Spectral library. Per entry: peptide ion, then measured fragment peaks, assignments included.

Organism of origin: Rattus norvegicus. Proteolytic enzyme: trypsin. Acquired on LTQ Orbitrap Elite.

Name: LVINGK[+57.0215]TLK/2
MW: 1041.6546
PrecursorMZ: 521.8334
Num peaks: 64
110.071 2
129.102 8 y1-18
130.086 7 y1-17
141.102 4
147.113 13 y1
185.165 100 a2
186.124 3
200.139 2 IN-28 internal
213.160 47 b2
226.119 4
228.134 3 IN internal
243.145 2 GK[+57.0215] internal
260.197 5 y2
263.103 2
274.188 2
323.135 6
326.243 2 b3
340.162 4
344.192 2 GK[+57.0215]T internal
357.187 3 NGK[+57.0215] internal
359.215 2 y6^2
361.245 6 y3
407.246 1 y7-17^2
415.758 10 y7^2
436.220 1
440.222 2
441.210 1
453.247 1
458.237 5 NGK[+57.0215]T internal
465.292 3 y8^2
470.274 3 INGK[+57.0215] internal
513.268 2
526.301 1
527.295 1
536.282 2
546.361 3 y4
553.310 3
554.295 3
571.320 10
585.372 1 y5-18
603.383 19 y5
649.367 1
651.251 1
666.393 2
668.266 3
672.402 1
682.383 2
684.404 6
688.364 1
699.416 2 y6-18
700.401 5 y6-17
702.414 1
717.426 52 y6
728.392 6
781.346 2
782.334 2
783.472 1 b7
785.494 2
787.434 1
812.501 5 y7-18
813.485 5 y7-17
830.510 81 y7
841.478 3
929.580 12 y8
Estimated probability: 90%

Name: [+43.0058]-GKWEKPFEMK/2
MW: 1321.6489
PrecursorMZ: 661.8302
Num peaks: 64
101.107 3 imm. K
102.055 3 imm. E
104.053 7 imm. M
129.102 100 y1-18
130.086 14 y1-17
143.118 3
147.113 28 y1
159.077 3
159.092 13 imm. W
169.097 3
186.124 53
187.072 3
212.103 15 b2-17
217.134 5 PF-28 internal
229.130 16 b2
240.133 4
245.128 5 PF internal
260.143 4 y2-18
268.142 6
278.153 31 y2
316.130 4 WE internal
340.163 3
358.172 3
372.203 4
374.171 17 PFE internal
387.214 8 a3
389.185 8 y3-18
397.198 7 b3-18
407.195 7 y3
415.208 11 b3
444.224 2 KWE internal
501.242 5
502.265 7 EKPF internal
505.207 7
527.225 3 b4-17
544.252 14 b4
547.770 8 y8^2
554.265 8 y4
611.817 9 y9^2
629.338 3
631.315 4
633.305 9 y5-18
640.329 19
651.317 66 y5
655.314 2 b5-17
672.341 5 b5
761.400 3 y6-18
762.361 3
779.412 26 y6
817.393 4
821.451 8
836.459 3
890.440 6 y7-18
908.454 30 y7
945.481 4
948.433 4
1002.500 4
1028.494 4
1045.517 7 b8
1076.520 3 y8-18
1094.533 39 y8
1133.539 3
1151.562 2
1176.552 3 b9
Estimated probability: 85%